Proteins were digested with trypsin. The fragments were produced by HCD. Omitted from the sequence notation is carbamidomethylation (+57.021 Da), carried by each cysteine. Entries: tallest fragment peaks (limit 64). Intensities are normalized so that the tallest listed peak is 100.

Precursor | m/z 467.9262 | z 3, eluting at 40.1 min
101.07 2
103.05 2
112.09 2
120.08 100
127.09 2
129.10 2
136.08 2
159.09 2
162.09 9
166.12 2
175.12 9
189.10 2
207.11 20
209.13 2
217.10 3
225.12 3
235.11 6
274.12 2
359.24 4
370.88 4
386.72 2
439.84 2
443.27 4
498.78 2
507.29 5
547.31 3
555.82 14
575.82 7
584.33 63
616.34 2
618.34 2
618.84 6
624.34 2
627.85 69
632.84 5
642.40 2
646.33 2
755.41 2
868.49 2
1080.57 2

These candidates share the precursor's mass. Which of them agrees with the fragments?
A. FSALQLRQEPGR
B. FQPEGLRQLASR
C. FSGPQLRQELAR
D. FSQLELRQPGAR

Option C: FSGPQLRQELAR. Matched fragment ions of the b and y series: 4 for A, 2 for B, 10 for C and 4 for D.

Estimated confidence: 0.99
Fragment ions: 101.07: imm Q | 112.09: imm R-NH3 | 120.08: imm F | 175.12: y1 | 207.11: a2 | 217.10: b2-H2O | 235.11: b2 | 274.12: b3-H2O | 359.24: y3 | 370.88: y9^3+ | 386.72: y6^2+ | 443.27: y7^2+ | 498.78: y8-NH3^2+ | 507.29: y8^2+ | 547.31: y9-NH3^2+ | 555.82: y9^2+ | 575.82: y10-NH3^2+ | 584.33: y10^2+ | 616.34: y5 | 618.84: y11-H2O^2+ | 627.85: y11^2+ | 755.41: y6-NH3